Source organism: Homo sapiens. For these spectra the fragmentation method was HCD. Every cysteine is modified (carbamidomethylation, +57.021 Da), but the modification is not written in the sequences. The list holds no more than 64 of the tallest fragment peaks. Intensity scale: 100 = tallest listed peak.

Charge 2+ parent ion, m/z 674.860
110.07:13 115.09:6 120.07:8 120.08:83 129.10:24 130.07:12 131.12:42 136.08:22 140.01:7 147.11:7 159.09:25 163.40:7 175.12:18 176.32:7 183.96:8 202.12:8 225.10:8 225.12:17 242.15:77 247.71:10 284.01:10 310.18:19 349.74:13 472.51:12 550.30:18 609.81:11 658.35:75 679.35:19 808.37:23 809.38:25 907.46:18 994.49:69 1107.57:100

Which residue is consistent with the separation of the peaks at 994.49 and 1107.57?
The two peaks differ by 113.08; this matches leucine or isoleucine (L/I), residue mass 113.08.

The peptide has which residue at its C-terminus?
Arginine (R).

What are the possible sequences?
1. LQLSVEEFVER 99%

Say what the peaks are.
120.08 F immonium | 175.12 y1+ | 225.12 b2-NH3+ | 242.15 b2+ | 550.30 y4+ | 609.81 y10-NH3++ | 679.35 y5+ | 907.46 y7+ | 994.49 y8+ | 1107.57 y9+

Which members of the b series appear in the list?
b2.

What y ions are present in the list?
y1, y4, y5, y7, y8 and y9.